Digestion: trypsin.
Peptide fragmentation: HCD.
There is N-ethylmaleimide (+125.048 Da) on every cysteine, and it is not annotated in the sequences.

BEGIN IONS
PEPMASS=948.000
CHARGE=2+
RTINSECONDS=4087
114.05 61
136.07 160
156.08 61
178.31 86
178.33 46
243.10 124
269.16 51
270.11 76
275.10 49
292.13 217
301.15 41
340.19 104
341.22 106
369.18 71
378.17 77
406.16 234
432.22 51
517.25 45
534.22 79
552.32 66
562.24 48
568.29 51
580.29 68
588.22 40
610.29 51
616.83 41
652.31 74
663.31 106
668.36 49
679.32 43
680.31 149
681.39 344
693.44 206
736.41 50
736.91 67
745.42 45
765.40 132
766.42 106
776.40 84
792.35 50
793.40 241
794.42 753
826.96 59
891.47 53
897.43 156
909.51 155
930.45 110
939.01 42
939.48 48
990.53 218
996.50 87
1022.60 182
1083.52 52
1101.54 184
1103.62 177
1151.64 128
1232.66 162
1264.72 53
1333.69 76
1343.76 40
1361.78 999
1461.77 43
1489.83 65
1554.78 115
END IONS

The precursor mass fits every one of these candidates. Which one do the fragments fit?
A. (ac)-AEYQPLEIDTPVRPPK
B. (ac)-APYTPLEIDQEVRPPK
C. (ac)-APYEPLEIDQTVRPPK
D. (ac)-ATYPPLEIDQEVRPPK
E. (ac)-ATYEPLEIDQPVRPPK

Select A ((ac)-AEYQPLEIDTPVRPPK). How many b and y ions match? 17 for A, 4 for B, 4 for C, 5 for D and 6 for E.

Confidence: 0.99
Identified fragments:
114.05  b1+
136.07  Imm-Y
243.10  b2+
292.13  internal YQ
340.19  internal PLE
341.22  y3+
378.17  a3+
406.16  b3+
534.22  b4+
681.39  y12++
693.44  y6+
736.41  y13-H2O++
736.91  y13-NH3++
745.42  y13++
826.96  y14++
891.47  y15++
909.51  y8+
939.48  parent-NH3++
1022.60  y9+
1151.64  y10+
1264.72  y11+
1343.76  y12-H2O+
1361.78  y12+
1489.83  y13+
1554.78  b13+